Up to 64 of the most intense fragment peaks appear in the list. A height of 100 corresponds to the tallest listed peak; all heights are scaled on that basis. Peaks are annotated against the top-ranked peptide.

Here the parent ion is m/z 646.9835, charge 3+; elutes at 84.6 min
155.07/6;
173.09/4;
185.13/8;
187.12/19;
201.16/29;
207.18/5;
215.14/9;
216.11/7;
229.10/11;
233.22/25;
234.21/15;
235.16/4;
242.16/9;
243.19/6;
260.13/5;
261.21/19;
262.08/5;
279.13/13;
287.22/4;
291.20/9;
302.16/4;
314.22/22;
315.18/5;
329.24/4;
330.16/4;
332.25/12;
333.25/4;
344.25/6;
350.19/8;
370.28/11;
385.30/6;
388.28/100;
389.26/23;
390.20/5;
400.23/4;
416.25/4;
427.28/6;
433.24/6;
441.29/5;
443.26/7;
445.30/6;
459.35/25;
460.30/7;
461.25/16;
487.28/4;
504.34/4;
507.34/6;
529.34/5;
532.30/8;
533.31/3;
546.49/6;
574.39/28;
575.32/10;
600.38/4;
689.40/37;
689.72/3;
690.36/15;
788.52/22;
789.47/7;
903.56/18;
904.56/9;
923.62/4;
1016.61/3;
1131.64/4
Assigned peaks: 233.22 a2, 234.21 y2, 261.21 b2, 291.20 y3, 314.22 b3-18, 332.25 b3, 370.28 y4-18, 388.28 y4, 389.26 y4 13C, 441.29 y5-18, 459.35 y5, 460.30 y5 13C, 461.25 b4, 574.39 y6 or b5, 689.40 y7, 788.52 y8, 789.47 y8 13C, 903.56 y9, 904.56 y9 13C, 923.62 b8, 1016.61 y10, 1131.64 y11
Peptide call: FLAELAYDLDVDDAPGSK 0.99
Mods: none
Intensity explained: 59%
Cleavages seen: 12 of 17
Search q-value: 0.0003
Measured neutral mass: 1937.929 Da
Order taken from the database: F1-L2, L5-Y7, S17-K18

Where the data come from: Proteins were proteolysed with trypsin. Dissociation method: HCD. Fragment masses are of low resolution, good to about 0.5 m/z.